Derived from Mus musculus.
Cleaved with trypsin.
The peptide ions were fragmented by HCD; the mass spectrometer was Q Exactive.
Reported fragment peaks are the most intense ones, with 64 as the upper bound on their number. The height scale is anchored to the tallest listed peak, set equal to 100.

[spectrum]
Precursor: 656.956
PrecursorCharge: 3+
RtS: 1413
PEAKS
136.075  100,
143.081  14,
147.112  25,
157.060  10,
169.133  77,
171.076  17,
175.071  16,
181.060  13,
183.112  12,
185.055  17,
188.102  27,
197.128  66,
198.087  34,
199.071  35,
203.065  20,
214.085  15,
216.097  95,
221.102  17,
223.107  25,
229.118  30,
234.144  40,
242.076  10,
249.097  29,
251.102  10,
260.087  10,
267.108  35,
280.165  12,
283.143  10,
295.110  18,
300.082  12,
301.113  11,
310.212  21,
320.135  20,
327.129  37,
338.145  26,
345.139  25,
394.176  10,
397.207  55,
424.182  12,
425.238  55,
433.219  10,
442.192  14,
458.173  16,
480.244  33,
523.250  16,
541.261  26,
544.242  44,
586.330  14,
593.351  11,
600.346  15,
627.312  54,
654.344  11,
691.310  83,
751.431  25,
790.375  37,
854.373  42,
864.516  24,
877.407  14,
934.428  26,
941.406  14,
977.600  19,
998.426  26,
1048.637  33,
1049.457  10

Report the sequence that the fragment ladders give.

The 3+ precursor ion, m/z 656.956, has neutral mass 1967.846 Da.

y ladder, starting at 19.018 for water plus a proton, read from the C-terminus:
y1 147.112: +128.094 = K
y2 234.144: +87.032 = S
y3 397.207: +163.063 = Y
y4 544.242: +147.035 = M(+15.99)
y5 691.310: +147.068 = F
y6 854.373: +163.063 = Y
y7 941.406: +87.033 = S
y8 998.426: +57.020 = G
What remains between the final y ion and the whole peptide (MH+)? 970.43 = a gap of unknown composition

The b series goes from the N-terminus, and its starting value is a proton (1.007):
b2 216.097: +215.090 = a gap that fits N + T, or Q + S (order open)
b3 345.139: +129.042 = E
b4 442.192: +97.053 = P
b5 541.261: +99.069 = V
b6 654.344: +113.083 = L/I

Between the cleavages of b 654.344 and y 998.426, by the precursor mass: 317.09 = a gap of unknown composition

Result: (215.090 Da)EPVL(317.09 Da)GSYFM(ox)YSK, incomplete where a mass is shown. L is written for L/I.

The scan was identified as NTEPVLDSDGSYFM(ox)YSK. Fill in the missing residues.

215.090 Da is NT, whose residues add up to 215.091.
317.09 Da is DSD, whose residues add up to 317.086.
The peptide's calculated mass is 1967.846 Da.

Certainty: very strong
Peak assignments: immonium Y (136.075), b2 (216.097), y5 (691.310), int PV-28 (169.133), int PV (197.128), int PVLD (425.238), y3 (397.207), y5-64 (627.312), y4 (544.242), y6 (854.373), y2 (234.144), b3-18 (327.129), y6-64 (790.375), b2-17 (199.071), b2-18 (198.087), y4-64 (480.244), int LD (229.118), a2 (188.102), b5 (541.261), y8 (998.426), y8-64 (934.428), b3 (345.139), int SY-28 (223.107), y1 (147.112), int PVL (310.212), int DS (203.065), int FM(ox) (295.110), int DS-18 (185.055), int YFM(ox) (458.173), int DS-28 (175.071), b5-18 (523.250), b4 (442.192), y7 (941.406), y7-64 (877.407), b4-18 (424.182), b6 (654.344), int SDG (260.087), y9-64 (1049.457), int SDG-18 (242.076), int SY (251.102)